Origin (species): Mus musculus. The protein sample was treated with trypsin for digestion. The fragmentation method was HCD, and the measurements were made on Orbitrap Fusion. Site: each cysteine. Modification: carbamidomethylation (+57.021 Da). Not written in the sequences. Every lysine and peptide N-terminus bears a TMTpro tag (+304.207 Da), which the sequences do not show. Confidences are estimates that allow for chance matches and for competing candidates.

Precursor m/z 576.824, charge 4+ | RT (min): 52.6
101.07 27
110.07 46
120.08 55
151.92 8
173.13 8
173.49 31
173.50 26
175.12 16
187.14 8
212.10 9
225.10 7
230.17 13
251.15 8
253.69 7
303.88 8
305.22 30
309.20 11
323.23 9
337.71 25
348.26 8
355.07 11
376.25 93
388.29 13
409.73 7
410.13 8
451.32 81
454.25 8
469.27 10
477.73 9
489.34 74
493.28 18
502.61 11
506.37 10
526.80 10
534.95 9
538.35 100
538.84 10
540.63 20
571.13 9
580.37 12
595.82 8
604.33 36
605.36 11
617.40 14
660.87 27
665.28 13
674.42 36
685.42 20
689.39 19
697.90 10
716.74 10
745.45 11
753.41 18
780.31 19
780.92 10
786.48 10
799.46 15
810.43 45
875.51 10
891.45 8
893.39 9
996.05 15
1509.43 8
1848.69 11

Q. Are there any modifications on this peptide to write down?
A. None to report.

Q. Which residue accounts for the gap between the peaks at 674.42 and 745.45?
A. It works out to 71.03, which fits alanine (A) (residue mass 71.04).

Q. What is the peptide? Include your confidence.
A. AIQGATSHHLGQNFSK
ID confidence: 99%

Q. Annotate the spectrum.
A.
- y1, 451.32
- y2, 538.35
- y3, 685.42
- b1, 376.25
- b2, 489.34
- b3, 617.40
- b4, 674.42
- b5, 745.45
- b9^2, 604.33
- b10^2, 660.87
- b11^2, 689.39
- b12^2, 753.41
- b12^3, 502.61
- b13^2, 810.43
- b13^3, 540.63
- b8-18^2, 526.80
- b9-17^2, 595.82
- a1, 348.26
- int SH, 225.10
- int HL, 251.15
- Q immonium, 101.07
- H immonium, 110.07
- F immonium, 120.08
- cleaved tag, 305.22